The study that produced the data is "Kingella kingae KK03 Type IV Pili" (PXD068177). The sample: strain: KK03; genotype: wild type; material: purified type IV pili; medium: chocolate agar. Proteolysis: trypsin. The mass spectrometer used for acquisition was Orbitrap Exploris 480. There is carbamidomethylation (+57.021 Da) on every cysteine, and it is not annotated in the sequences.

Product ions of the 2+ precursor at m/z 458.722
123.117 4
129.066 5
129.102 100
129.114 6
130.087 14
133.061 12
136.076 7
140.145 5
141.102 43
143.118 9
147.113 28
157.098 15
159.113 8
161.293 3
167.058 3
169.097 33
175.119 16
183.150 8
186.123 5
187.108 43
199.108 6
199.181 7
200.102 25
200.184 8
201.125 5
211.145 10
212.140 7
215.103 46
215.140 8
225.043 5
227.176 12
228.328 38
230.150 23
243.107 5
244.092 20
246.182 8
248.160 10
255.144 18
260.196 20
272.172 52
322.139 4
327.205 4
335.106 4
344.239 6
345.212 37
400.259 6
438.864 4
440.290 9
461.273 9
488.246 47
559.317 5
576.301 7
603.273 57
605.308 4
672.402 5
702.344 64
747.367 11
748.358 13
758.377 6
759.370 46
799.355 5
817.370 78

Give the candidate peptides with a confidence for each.
#1 VDVDSEPR - 99%

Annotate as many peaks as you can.
  175.12 y_1
  272.17 y_2
  488.25 y_4
  603.27 y_5
  702.34 y_6
  817.37 y_7
  215.10 b_2
  255.14 y_2-NH3
  799.36 y_7-H2O
  187.11 a_2
  129.11 imm(R)

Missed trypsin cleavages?
The peptide contains none.